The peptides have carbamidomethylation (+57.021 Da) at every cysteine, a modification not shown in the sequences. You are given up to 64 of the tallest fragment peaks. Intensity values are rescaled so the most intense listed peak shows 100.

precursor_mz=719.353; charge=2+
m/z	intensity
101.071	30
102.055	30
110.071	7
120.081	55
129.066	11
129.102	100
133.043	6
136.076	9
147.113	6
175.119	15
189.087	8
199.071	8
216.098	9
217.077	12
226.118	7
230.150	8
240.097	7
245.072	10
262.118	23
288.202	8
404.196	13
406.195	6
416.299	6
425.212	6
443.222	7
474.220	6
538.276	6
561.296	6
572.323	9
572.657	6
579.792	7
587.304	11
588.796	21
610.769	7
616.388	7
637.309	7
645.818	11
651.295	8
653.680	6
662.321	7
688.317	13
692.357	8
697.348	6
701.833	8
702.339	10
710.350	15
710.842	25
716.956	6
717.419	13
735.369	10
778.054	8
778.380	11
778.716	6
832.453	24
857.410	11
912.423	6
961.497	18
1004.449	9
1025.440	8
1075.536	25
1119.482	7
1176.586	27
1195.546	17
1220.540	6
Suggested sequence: FNTNEDTAEKLR
Assignment confidence: very strong, 99%
Close rivals: n/a
Bond coverage: 9 of 11; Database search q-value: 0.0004; Neutral mass: 1436.691 Da; Peptide ends: one end was not made by the enzyme
Interpreted peaks: {"175.119": "y(1)+", "288.202": "y(2)+", "416.299": "y(3)+", "717.419": "y(6)+", "832.453": "y(7)+", "961.497": "y(8)+", "1075.536": "y(9)+", "538.276": "y(9)++", "1176.586": "y(10)+", "588.796": "y(10)++", "645.818": "y(11)++", "262.118": "b(2)+", "579.792": "y(10)-H2O++", "637.309": "y(11)-NH3++", "710.350": "prec-H2O++", "710.842": "prec-NH3++", "102.055": "Imm-E", "120.081": "Imm-F"}

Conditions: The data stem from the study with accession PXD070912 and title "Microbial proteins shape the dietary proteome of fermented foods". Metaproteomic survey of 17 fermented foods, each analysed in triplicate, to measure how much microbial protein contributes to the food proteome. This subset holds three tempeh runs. The sample: material: tempeh; extract: SDS lysate, S-Trap tryptic peptides. The proteins underwent trypsin digestion. Data were collected with HCD fragmentation on Orbitrap Exploris 480.